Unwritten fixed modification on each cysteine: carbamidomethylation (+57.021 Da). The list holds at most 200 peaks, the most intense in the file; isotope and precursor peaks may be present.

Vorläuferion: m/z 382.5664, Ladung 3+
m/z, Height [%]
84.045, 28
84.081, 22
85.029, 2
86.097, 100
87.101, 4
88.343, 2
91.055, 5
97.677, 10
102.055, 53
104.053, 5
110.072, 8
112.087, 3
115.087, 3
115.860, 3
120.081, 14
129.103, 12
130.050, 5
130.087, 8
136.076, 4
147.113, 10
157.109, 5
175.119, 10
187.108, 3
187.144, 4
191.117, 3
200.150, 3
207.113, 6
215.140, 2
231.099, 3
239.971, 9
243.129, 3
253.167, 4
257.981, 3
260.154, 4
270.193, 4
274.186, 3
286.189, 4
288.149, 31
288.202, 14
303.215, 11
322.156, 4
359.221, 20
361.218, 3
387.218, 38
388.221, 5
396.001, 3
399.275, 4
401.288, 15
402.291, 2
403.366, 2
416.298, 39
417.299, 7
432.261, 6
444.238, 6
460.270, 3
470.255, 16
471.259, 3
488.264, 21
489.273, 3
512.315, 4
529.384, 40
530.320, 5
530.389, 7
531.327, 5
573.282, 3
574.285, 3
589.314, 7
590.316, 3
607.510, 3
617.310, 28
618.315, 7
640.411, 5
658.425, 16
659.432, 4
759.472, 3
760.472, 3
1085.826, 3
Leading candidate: RMVTELIRK
How sure: 99%
Runners-up: none found
Elemental formula: C49H92N16O13S
Monoisotopic mass: 1144.6750 Da
Mass error: +2.0 ppm
Bond coverage: 7 of 8
From protein: 50s ribosomal protein L17, putative (LtaPh_1601600, A0A640KIQ7)
Protein positions: 153-161
Protein's organism: Leishmania tarentolae
Interpreted peaks:
ion	m/z
y1	147.113
y2	303.215
y3	416.298
y4	529.384
y5	658.425
y6	759.472
b2	288.149
b3	387.218
b4	488.264
b5	617.310
y1-18	129.103
y1-17	130.087
y2-17	286.189
y3-17	399.275
y5-18	640.411
b4-18	470.255
a2	260.154
a3	359.221
a4	460.270
a5	589.314
int TE	231.099
int IR	270.193
E-18 immonium	84.045
K-17 immonium	84.081
L/I immonium	86.097
E immonium	102.055
M immonium	104.053
R-17 immonium	112.087
L/I immonium 13C	87.101
b3 13C	388.221
y3 13C	417.299
b4-18 13C	471.259
y4 13C	530.389
a5 13C	590.316
b5 13C	618.315
y5 13C	659.432

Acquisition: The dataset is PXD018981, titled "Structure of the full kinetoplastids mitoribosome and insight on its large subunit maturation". The study covers Leishmania tarentolae and Trypanosoma cruzi cruzi. The sample was digested using trypsin. Spectra were acquired by HCD fragmentation; the instrument was Q Exactive.